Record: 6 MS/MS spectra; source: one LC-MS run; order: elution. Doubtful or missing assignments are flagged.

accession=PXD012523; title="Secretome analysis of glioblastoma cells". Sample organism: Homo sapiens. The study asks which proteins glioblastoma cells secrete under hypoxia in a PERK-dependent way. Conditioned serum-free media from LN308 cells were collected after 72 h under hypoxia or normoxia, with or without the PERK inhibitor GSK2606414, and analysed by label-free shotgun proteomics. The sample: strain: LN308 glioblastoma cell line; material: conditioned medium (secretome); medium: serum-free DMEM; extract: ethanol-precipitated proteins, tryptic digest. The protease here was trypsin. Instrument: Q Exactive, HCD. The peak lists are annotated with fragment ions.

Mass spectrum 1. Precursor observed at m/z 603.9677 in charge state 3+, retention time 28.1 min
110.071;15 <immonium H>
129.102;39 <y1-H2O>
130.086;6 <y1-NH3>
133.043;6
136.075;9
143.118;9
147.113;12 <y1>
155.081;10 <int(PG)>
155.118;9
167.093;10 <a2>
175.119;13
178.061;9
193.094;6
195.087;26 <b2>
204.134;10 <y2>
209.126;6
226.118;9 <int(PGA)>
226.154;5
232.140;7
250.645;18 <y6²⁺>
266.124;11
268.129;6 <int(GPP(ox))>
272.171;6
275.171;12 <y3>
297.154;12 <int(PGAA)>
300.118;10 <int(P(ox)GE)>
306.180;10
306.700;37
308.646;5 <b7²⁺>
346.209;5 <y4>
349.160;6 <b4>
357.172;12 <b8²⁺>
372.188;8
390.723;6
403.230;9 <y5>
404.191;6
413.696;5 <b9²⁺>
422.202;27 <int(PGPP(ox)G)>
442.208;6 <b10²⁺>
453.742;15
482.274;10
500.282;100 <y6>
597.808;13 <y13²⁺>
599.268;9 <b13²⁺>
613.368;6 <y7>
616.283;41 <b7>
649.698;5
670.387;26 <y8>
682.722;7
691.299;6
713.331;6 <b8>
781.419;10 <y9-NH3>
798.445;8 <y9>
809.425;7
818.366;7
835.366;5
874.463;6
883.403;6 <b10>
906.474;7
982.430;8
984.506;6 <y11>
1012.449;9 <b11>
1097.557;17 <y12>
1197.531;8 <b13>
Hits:
1) GHPGPP(ox)GPP(ox)GEQGLPGAAGK [60%]
2) GHP(ox)GPPGPP(ox)GEQGLPGAAGK [10%]
3) something else [30%]

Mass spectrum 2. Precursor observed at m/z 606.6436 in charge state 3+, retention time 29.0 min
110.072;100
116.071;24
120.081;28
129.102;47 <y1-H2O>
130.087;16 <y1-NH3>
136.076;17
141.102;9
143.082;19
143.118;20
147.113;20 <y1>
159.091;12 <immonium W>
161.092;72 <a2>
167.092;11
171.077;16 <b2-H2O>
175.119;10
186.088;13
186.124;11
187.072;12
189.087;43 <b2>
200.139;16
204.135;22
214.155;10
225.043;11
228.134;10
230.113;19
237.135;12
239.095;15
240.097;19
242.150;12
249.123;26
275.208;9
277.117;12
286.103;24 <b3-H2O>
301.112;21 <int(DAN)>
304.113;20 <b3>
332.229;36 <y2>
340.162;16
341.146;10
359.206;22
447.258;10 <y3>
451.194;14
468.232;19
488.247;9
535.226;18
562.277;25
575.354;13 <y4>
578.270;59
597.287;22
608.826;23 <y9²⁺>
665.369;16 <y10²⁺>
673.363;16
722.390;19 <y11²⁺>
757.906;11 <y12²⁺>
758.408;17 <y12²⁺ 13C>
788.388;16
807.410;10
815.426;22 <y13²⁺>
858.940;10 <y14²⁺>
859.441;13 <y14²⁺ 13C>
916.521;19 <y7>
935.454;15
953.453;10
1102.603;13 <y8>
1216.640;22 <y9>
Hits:
1) TSDANINWNNLKDK(cam)K [50%]
2) TSDANINWNNLKD(cam)KK [25%]
3) something else [25%]

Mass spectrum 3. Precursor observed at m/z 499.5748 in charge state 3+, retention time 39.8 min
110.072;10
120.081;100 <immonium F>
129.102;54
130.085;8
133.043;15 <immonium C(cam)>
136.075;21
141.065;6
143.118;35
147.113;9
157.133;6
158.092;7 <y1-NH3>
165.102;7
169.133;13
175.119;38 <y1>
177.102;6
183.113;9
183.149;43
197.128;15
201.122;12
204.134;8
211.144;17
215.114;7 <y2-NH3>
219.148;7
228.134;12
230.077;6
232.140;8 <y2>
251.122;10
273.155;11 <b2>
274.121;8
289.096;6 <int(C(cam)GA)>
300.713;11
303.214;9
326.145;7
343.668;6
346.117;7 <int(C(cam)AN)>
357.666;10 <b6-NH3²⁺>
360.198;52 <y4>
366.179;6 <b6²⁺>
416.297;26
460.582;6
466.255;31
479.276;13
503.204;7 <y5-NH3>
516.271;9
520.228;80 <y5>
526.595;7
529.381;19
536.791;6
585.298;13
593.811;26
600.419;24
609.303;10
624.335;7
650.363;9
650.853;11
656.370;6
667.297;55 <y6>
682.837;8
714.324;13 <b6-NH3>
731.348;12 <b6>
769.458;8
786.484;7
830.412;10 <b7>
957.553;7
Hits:
1) (cam)-SKIC(cam)ANVFC(cam)GAGR [50%]
2) SK(cam)IC(cam)ANVFC(cam)GAGR [20%]
3) something else [30%]

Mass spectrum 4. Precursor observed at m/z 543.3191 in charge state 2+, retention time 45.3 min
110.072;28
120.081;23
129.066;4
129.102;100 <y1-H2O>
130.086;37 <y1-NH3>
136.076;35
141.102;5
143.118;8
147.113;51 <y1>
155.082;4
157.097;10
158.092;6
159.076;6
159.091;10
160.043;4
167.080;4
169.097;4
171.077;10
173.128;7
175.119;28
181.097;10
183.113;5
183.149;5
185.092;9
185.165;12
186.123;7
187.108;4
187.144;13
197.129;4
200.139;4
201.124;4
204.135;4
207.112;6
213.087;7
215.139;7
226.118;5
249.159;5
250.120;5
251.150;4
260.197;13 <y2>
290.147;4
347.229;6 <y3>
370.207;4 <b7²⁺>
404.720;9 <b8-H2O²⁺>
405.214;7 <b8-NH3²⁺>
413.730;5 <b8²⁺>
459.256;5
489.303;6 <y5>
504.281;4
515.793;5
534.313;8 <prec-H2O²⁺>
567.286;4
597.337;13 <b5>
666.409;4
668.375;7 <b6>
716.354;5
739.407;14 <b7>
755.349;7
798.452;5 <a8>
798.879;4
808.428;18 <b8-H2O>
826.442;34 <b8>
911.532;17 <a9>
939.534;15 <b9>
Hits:
1) (+26)-ISRVDAASLK [30%]
2) something else [70%]

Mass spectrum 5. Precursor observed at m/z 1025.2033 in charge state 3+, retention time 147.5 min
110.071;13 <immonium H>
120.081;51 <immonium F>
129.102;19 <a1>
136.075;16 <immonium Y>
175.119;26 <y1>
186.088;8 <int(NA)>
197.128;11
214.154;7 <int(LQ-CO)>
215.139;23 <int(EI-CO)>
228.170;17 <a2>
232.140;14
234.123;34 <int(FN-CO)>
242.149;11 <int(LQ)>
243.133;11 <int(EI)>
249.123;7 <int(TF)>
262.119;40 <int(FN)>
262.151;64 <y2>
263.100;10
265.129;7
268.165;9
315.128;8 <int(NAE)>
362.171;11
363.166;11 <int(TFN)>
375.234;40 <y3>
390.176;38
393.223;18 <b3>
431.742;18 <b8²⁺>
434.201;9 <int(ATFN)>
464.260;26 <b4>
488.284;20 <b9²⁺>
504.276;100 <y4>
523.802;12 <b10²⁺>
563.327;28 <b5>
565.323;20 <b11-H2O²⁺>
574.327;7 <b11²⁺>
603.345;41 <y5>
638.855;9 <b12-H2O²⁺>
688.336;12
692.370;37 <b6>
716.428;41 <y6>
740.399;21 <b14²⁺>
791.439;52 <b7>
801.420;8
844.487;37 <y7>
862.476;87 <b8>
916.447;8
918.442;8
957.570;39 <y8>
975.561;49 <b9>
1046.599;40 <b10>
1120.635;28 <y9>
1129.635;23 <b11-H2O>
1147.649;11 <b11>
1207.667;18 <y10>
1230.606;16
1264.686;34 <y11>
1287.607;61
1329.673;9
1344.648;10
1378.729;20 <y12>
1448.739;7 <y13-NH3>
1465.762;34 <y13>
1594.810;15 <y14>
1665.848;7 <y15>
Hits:
1) (cam)-VVHAVEVALATFNAESNGSYLQLVEISR [55%]
2) VVH(cam)AVEVALATFNAESNGSYLQLVEISR [15%]
3) something else [30%]

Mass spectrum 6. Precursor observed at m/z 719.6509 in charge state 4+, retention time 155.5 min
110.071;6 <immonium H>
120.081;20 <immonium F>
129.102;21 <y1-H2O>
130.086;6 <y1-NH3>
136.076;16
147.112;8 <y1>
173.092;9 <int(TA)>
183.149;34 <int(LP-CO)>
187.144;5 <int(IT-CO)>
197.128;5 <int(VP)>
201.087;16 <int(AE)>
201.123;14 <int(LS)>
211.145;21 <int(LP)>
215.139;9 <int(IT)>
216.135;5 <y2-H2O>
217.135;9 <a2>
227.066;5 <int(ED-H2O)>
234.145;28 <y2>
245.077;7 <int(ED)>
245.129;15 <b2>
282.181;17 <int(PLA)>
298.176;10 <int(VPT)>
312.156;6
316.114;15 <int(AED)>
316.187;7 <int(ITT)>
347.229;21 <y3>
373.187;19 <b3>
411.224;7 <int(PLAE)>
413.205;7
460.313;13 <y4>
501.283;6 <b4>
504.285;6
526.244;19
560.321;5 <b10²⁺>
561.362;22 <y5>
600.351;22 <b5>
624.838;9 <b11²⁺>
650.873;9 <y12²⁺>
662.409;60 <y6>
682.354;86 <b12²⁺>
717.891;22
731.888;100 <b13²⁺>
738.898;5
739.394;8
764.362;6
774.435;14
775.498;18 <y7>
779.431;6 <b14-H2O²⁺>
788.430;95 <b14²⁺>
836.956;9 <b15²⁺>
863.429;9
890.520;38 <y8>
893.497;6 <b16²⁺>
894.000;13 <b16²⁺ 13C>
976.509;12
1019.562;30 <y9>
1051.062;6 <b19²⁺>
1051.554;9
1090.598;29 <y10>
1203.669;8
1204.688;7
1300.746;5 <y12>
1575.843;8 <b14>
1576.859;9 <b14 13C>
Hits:
1) (+26)-FAQKVPTAHLEDVLPLAEDITTILSK [85%]
2) something else [15%]
Bonds covered: 20 of 25